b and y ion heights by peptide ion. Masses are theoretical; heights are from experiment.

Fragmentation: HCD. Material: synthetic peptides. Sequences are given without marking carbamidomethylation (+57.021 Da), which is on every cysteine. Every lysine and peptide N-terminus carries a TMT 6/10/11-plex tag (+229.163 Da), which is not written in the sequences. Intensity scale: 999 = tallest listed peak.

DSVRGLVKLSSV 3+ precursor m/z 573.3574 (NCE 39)
(118.086,126) y1, (205.118,400) y2, (292.150,137) y3,
(344.203,768) b4 2+, (345.197,852) b1, (372.714,147) b5 2+,
(405.234,74) y4, (432.229,473) b2, (478.790,105) b7 2+,
(531.298,358) b3, (594.387,168) y9 2+, (643.922,84) y10 2+,
(657.419,147) b8 2+, (687.438,999) y11 2+, (762.492,505) y5,
(857.504,63) b6, (861.561,168) y6, (956.573,179) b7,
(974.645,105) y7, (1031.666,200) y8

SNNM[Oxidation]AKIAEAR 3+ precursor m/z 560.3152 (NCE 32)
(175.119,210) y1, (246.156,999) y2, (317.202,30) b1,
(431.245,30) b2, (446.236,40) y4, (458.793,30) y6 2+,
(494.311,60) y7 2+, (545.288,60) b3, (559.320,40) y5,
(617.355,90) b7 2+, (652.873,80) b8 2+, (681.872,20) y10 2+,
(717.395,899) b9 2+, (752.913,140) b10 2+

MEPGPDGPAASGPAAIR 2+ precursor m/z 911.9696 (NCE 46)
(175.119,659) y1, (288.203,80) y2, (359.240,70) y3,
(361.211,999) b1, (430.277,20) y4, (490.253,619) b2,
(527.330,120) y5, (584.352,140) y6, (587.306,70) b3,
(644.328,190) b4, (671.383,120) y7, (742.421,90) y8,
(813.458,50) y9, (856.407,120) b6, (910.510,80) y10,
(913.429,180) b7, (967.532,470) y11, (1081.519,20) b9,
(1082.559,30) y12, (1179.612,10) y13, (1236.633,20) y14,
(1333.686,40) y15

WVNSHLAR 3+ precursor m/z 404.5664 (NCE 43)
(175.119,999) y1, (246.156,500) y2, (248.653,180) y4 2+,
(292.169,20) y5 2+, (359.240,619) y3, (416.250,759) b1,
(496.299,100) y4, (515.318,250) b2, (583.331,50) y5,
(629.361,150) b3, (697.374,40) y6, (716.393,30) b4,
(796.442,30) y7

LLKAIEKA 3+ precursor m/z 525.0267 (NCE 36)
(343.254,589) b1, (407.302,589) b3 2+, (442.820,639) b4 2+,
(447.313,310) y2, (456.338,390) b2, (499.362,490) b5 2+,
(559.371,390) y6 2+, (563.884,490) b6 2+, (576.355,509) y3,
(615.913,999) y7 2+, (689.440,340) y4, (760.477,420) y5,
(1126.760,90) b6

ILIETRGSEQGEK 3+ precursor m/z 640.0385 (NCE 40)
(343.254,740) b1, (376.276,888) y1, (456.338,703) b2,
(478.311,74) b6 2+, (505.318,185) y2, (560.301,111) y8 2+,
(562.340,629) y3, (569.422,629) b3, (610.825,999) y9 2+,
(614.859,111) b9 2+, (675.347,74) y10 2+, (678.888,74) b10 2+,
(690.398,370) y4, (698.465,666) b4, (731.889,222) y11 2+,
(771.920,148) b12 2+, (788.431,629) y12 2+, (799.513,148) b5,
(819.441,148) y5, (906.473,148) y6, (963.494,370) y7,
(1119.596,74) y8

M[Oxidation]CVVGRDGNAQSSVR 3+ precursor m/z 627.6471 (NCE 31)
(175.119,999) y1, (274.187,95) y2, (361.219,48) y3,
(377.206,95) b1, (448.251,95) y4, (467.223,48) y9 2+,
(474.751,190) b6 2+, (532.265,476) b7 2+, (537.236,48) b2,
(573.784,285) y11 2+, (576.310,190) y5, (617.797,143) b9 2+,
(623.318,428) y12 2+, (636.305,238) b3, (647.347,190) y6,
(653.316,190) b10 2+, (672.853,143) y13 2+, (717.345,238) b11 2+,
(735.373,190) b4, (752.868,523) y14 2+, (760.861,143) b12 2+,
(761.390,190) y7, (792.395,95) b5, (804.377,571) b13 2+,
(818.411,666) y8, (853.911,476) b14 2+, (933.438,380) y9

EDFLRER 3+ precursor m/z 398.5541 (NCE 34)
(175.119,190) y1, (230.635,20) y3 2+, (287.177,30) y4 2+,
(304.162,90) y2, (359.213,100) b1, (360.711,999) y5 2+,
(418.225,110) y6 2+, (445.750,60) b5 2+, (474.240,649) b2,
(510.272,50) b6 2+, (621.308,130) b3, (734.392,10) b4

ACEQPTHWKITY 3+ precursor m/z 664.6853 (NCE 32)
(461.238,154) b2, (527.253,691) b7 2+, (538.808,538) y6 2+,
(590.281,538) b3, (620.293,307) b8 2+, (637.858,154) y8 2+,
(718.339,999) b4, (753.471,615) y4, (846.424,77) y11 2+,
(916.440,538) b6, (939.550,845) y5, (1053.499,77) b7,
(1076.609,231) y6

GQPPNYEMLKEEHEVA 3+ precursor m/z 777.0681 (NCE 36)
(287.192,83) b1, (415.250,999) b2, (455.225,104) y4,
(723.399,458) b5, (808.947,291) b10 2+, (873.468,208) b11 2+,
(886.462,104) b6, (937.990,770) b12 2+, (957.977,83) y14 2+,
(1006.519,83) b13 2+, (1015.505,166) b7, (1070.568,83) y7,
(1183.652,62) y8